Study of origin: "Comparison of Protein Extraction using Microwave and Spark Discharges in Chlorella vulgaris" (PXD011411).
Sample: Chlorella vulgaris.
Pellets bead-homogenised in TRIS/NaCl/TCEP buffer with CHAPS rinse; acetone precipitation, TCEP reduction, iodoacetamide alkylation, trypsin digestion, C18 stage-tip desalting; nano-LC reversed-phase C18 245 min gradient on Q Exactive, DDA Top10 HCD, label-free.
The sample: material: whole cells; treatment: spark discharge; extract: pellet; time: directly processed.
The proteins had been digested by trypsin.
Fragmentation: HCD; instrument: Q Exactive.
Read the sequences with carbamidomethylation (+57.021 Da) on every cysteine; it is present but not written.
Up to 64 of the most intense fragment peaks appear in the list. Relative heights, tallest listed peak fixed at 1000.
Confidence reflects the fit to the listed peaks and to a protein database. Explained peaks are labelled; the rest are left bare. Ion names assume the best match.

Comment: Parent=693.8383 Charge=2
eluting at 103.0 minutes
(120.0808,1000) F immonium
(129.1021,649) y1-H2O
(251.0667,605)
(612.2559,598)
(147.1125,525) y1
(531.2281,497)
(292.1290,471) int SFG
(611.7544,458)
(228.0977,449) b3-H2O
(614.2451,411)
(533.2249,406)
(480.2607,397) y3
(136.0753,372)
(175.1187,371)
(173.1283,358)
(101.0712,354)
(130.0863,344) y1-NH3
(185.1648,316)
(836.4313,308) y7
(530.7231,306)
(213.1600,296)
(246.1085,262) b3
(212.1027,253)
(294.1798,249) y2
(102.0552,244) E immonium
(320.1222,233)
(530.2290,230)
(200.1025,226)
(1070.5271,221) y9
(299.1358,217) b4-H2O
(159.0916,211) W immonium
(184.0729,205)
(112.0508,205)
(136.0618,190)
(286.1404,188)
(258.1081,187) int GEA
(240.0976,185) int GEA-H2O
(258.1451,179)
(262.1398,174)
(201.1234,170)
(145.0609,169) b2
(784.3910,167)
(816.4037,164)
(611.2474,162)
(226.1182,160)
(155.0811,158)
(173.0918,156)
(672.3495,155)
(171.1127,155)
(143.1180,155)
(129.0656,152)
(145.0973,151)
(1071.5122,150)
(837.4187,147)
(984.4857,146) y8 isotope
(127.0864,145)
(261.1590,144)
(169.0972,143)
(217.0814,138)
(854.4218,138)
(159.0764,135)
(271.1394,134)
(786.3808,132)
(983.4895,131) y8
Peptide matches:
1. SGTASFGEAVWFK [almost certain]
Calculated monoisotopic mass: 1385.6616 Da; Taxon: Chlorella vulgaris